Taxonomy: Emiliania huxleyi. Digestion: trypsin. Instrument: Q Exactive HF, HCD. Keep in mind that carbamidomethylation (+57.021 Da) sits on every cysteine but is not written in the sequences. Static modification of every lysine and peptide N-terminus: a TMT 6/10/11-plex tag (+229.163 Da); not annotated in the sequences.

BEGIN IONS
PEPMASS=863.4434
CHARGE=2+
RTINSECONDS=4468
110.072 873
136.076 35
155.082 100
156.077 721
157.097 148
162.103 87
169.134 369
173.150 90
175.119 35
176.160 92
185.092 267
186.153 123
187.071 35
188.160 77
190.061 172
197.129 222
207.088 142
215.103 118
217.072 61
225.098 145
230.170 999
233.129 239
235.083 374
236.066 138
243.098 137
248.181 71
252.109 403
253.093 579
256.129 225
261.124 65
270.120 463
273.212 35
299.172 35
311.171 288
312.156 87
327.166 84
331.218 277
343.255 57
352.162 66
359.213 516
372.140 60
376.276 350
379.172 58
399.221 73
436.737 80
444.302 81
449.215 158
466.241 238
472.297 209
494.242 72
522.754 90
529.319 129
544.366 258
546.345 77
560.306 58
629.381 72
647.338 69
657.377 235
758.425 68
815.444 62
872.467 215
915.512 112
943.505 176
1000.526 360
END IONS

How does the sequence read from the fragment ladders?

The precursor sits at m/z 863.4434 with charge 2+, so the neutral mass is 1724.872 Da.

Here is the y series, read from the C-terminus and starting from water plus a proton (19.018):
y1 156.077: +137.059 = H
y2 270.120: +114.043 = N
y4 466.241: +196.121 = maybe P + V; order not shown
Subtracting the last y ion from MH+: 1259.64 = a gap of unknown composition

Series: b; read from: N-terminus; start: a proton (1.007):
b1 359.213: +358.206 = E with the terminal +229.16
b2 472.297: +113.084 = L/I
b3 529.319: +57.022 = G
b4 657.377: +128.058 = Q
b5 758.425: +101.048 = T
b6 815.444: +57.019 = G
b7 872.467: +57.023 = G
b8 943.505: +71.038 = A
b9 1000.526: +57.021 = G

Joining the ladders at b 1000.526 and y 466.241: 260.12 = maybe L/I + M(+15.99), or P + Y; order not shown

So far the sequence reads ELGQTGGAG<260.12><196.121>NH, with masses in place of the unread parts. Leu and Ile weigh the same, so both are written L.

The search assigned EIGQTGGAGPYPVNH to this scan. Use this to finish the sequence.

260.12 = PY (calculated 260.116)
196.121 = PV (calculated 196.121)
Whole peptide: calculated 1724.868 Da, measured 1724.872.

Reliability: confident
Peak identities:
230.170 → whole tag
110.072 → imm. H
156.077 → y1
253.093 → y2-NH3
359.213 → b1
270.120 → y2
252.109 → y2-H2O
169.134 → internal PV-CO
1000.526 → b9
311.171 → internal PVN
331.218 → a1
233.129 → internal PY-CO
466.241 → y4
657.377 → b4
197.129 → internal PV
872.467 → b7
472.297 → b2
943.505 → b8
449.215 → y4-NH3
529.319 → b3
915.512 → a8
155.082 → internal GP
444.302 → a2
629.381 → a4
758.425 → b5
352.162 → y3-NH3
261.124 → internal PY
815.444 → b6
136.076 → imm. Y
299.172 → internal IGQ